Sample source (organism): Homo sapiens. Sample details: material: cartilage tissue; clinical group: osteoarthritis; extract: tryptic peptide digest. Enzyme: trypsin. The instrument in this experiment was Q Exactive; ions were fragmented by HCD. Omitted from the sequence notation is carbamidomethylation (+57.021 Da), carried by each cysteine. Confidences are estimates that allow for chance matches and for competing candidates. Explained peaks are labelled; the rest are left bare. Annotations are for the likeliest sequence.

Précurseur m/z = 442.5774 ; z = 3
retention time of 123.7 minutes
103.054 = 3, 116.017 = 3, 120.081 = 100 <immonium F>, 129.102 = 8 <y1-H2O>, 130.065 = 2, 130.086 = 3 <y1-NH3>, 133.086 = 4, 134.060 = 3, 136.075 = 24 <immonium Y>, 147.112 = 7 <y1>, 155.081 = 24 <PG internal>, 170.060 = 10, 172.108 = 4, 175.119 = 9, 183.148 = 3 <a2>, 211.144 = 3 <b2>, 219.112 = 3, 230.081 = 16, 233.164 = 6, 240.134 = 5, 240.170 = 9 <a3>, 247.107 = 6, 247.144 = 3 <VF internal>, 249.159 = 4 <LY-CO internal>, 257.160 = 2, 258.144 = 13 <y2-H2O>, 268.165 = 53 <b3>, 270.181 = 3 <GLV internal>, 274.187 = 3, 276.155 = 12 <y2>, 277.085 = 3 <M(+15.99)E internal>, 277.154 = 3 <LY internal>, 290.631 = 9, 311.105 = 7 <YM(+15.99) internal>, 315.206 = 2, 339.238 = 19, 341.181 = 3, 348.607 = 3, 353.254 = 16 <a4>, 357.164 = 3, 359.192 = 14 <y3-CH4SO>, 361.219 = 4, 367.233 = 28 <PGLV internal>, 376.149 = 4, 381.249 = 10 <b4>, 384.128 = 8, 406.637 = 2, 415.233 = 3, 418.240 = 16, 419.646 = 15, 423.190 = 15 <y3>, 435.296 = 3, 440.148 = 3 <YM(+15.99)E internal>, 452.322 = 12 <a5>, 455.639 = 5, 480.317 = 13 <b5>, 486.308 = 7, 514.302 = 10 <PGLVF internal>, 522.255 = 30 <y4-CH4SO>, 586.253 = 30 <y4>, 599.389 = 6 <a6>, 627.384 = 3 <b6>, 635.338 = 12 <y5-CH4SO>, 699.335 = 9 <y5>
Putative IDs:
#1 LPGLVFLYM(+15.99)EK [99%]
PTMs: oxidation on M9
Theoretical neutral mass: 1324.7101 Da
Cleavages seen: 9 of 10
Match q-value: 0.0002
Taxon: Homo sapiens